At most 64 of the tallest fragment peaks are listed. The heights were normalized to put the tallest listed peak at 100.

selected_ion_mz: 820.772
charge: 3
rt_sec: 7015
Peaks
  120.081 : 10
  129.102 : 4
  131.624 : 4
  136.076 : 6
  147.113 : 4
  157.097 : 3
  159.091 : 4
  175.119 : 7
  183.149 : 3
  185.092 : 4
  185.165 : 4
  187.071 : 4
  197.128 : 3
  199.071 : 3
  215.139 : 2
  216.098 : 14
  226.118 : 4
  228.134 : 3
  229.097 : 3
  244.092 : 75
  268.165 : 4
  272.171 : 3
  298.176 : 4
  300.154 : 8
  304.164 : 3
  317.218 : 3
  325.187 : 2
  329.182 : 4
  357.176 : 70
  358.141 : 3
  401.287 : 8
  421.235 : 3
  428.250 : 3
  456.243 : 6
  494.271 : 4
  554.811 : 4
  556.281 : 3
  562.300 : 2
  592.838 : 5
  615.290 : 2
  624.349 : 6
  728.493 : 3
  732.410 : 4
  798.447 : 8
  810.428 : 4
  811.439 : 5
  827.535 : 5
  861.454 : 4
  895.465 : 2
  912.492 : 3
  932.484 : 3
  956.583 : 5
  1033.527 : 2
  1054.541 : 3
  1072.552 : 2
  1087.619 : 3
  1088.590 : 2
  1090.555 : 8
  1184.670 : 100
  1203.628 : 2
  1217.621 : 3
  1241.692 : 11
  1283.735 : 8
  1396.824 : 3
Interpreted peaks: 1090.555 is y11, 732.410 is y7, 147.113 is y1, 129.102 is y1-H2O, 861.454 is y8, 810.428 is y16^2, 912.492 is b8, 932.484 is y9, 317.218 is y3, 1203.628 is y12, 895.465 is b8-NH3, 615.290 is b5, 1033.527 is y10, 1072.552 is y11-H2O
Candidates: {"LC[Carbamidomethyl]NNLILAITMIGTAEGMNLGIK": "90%"}
Mods: carbamidomethylation on C2; Formula: C106H186N28O32S3; Calculated mass: 2459.2950 Da; Share of listed intensity explained: 10%; Backbone bonds with an ion: 11 of 22; Protein: 3-hydroxyisobutyrate dehydrogenase (GEV33_009687, A0A8J6HE63); Protein positions: 155-177

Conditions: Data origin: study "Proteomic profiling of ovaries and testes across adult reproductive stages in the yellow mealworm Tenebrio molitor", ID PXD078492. The sample was obtained from Tenebrio molitor. Sample details: material: ovary; time: 1 days post-eclosion. Proteolysis: trypsin. Instrument: Q Exactive HF (fragmentation by HCD).